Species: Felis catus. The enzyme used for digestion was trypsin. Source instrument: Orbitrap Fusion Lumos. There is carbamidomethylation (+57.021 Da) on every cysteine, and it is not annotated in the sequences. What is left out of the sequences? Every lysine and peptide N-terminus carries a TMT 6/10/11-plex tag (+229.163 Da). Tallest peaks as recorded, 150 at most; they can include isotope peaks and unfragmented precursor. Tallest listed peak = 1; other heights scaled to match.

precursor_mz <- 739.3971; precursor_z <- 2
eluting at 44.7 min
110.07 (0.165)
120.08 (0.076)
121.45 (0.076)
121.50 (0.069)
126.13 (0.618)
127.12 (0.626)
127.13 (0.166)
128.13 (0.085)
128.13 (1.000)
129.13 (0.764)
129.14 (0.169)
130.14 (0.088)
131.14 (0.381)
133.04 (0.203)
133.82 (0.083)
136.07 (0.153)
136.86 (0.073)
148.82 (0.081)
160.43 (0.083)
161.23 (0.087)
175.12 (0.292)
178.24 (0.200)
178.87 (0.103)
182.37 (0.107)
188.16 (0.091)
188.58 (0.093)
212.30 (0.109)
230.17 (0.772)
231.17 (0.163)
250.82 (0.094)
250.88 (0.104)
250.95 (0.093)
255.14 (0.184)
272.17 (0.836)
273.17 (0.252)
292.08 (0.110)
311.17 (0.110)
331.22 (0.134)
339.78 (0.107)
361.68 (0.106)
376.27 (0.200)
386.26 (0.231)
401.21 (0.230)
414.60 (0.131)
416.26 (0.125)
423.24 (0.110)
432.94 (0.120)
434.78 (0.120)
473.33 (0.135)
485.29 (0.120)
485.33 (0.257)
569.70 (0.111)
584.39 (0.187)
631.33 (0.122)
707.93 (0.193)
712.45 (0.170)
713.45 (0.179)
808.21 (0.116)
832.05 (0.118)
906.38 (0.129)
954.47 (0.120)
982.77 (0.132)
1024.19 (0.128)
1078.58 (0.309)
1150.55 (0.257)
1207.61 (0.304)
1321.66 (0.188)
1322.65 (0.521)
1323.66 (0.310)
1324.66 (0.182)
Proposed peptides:
1. VGVVQYSDEPR (prob. 99%)
Mods: only the fixed ones; Elemental formula: C62[13C]4H105N16[15N]O21; Calculated monoisotopic mass: 1476.7775 Da; Share of listed intensity explained: 52%; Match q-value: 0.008; From protein: Collagen type VI alpha 3 chain (COL6A3, A0ABI7X184); Protein's organism: Felis catus
Fragment annotation:
175.12,y_1+
272.17,y_2+
401.21,y_3+
386.26,b_2+
485.33,b_3+
584.39,b_4+
712.45,b_5+
255.14,y_2-NH3+
136.07,Imm-Y
230.17,whole tag
126.13,reporter ion
127.12,reporter ion
127.13,reporter ion
128.13,reporter ion
128.13,reporter ion
129.13,reporter ion
129.14,reporter ion
130.14,reporter ion
131.14,reporter ion
231.17,whole tag isotope
273.17,y_2+ isotope